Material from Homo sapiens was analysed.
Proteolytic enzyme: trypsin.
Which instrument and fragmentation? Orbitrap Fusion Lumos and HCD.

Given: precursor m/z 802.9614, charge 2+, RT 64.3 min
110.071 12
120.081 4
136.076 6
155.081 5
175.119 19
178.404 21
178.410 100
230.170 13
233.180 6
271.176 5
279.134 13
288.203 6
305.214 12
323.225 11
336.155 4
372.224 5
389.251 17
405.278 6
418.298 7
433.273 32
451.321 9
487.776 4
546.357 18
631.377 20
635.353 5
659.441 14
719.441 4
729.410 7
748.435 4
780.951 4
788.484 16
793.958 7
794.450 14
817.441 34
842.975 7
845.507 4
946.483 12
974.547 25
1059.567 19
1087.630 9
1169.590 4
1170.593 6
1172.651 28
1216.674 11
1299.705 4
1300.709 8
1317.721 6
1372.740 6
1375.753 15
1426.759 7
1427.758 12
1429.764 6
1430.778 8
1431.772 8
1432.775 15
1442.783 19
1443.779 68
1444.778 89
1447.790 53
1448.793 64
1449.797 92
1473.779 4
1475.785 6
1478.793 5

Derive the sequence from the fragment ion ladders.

The uncharged mass of the precursor at m/z 802.9614 (2+) is 1603.908 Da.

y series | from C-terminus | start H2O + H+ (19.018):
y1 175.119: +156.101 = R
y2 288.203: +113.084 = L/I
y3 389.251: +101.048 = T
y5 631.377: +242.126 = maybe E + L/I; order not shown
y(n) 817.441: +186.064 = maybe W, or A + D, or E + G; order not shown
y(n) 946.483: +129.042 = E
y(n) 1059.567: +113.084 = L/I
y(n) 1172.651: +113.084 = L/I
Step from the final y ion to the whole peptide (MH+): 432.26 = Q with the terminal +304.21

Take a proton (1.007) as the start and read the b series from the N-terminus:
b1 433.273: +432.266 = Q with the terminal +304.21
b2 546.357: +113.084 = L/I
b3 659.441: +113.084 = L/I
b4 788.484: +129.043 = E
b5 845.507: +57.023 = G
b6 974.547: +129.040 = E
b7 1087.630: +113.083 = L/I
b8 1216.674: +129.044 = E
b9 1317.721: +101.047 = T
MH+ - H2O - last b ion: 269.18 = maybe L/I + R; order not shown

The match is the peptide (tmtpro)-QLLEGELETLR. Its calculated mass is 1603.911 Da. The masses do not tell L from I, so that choice is not read from the ladders.

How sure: near certain, 99%
Ions assigned: 817.441 is y7 | 433.273 is b1 | 1172.651 is y10 | 974.547 is b6 | 631.377 is y5 | 175.119 is y1 | 1059.567 is y9 | 546.357 is b2 | 389.251 is y3 | 788.484 is b4 | 659.441 is b3 | 794.450 is precursor-NH3++ | 946.483 is y8 | 305.214 is tag ion | 1216.674 is b8 | 1087.630 is b7 | 793.958 is precursor-H2O++ | 288.203 is y2 | 1317.721 is b9 | 405.278 is a1 | 372.224 is y3-NH3 | 271.176 is y2-NH3 | 1299.705 is b9-H2O | 845.507 is b5